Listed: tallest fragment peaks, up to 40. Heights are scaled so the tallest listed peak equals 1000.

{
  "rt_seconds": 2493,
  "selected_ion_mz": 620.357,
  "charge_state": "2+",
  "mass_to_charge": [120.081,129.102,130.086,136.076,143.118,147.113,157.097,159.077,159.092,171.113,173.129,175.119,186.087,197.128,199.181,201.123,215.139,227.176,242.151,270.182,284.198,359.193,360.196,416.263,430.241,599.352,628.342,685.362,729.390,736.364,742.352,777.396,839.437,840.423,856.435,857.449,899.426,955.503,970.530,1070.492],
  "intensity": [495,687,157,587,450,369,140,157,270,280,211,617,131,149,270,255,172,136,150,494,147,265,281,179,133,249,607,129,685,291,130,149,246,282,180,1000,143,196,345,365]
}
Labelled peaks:
- 175.119: y1
- 416.263: y3
- 628.342: y5
- 729.390: y6
- 857.449: y7
- 970.530: y8
- 157.097: b2
- 270.182: b3
- 839.437: y7-H2O
- 840.423: y7-NH3
- 129.102: a2
- 143.118: internal GL-CO
- 171.113: internal GL
- 199.181: internal LI-CO
- 227.176: internal LI
- 242.151: internal IQ
- 284.198: internal GLI
First choice: VGLIQTPDQLR
ID confidence: 99%
Monoisotopic mass: 1238.6983 Da
Bond coverage: 7 of 10
Order not fixed by the main ion series: V1-G2, P7-D8, Q9-L10

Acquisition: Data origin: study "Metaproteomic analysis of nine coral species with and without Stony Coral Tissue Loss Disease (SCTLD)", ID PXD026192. Metaproteomic survey of the coral holobiont in nine reef-building coral species sampled as apparently healthy colonies or colonies with Stony Coral Tissue Loss Disease (SCTLD), to find molecular traits of disease progression shared across species. The runs here cover six species. The sample: organism: Pseudodiploria clivosa; material: coral nubbin (tissue with skeleton). Protein cleavage by trypsin. The instrument used was Orbitrap Fusion Lumos.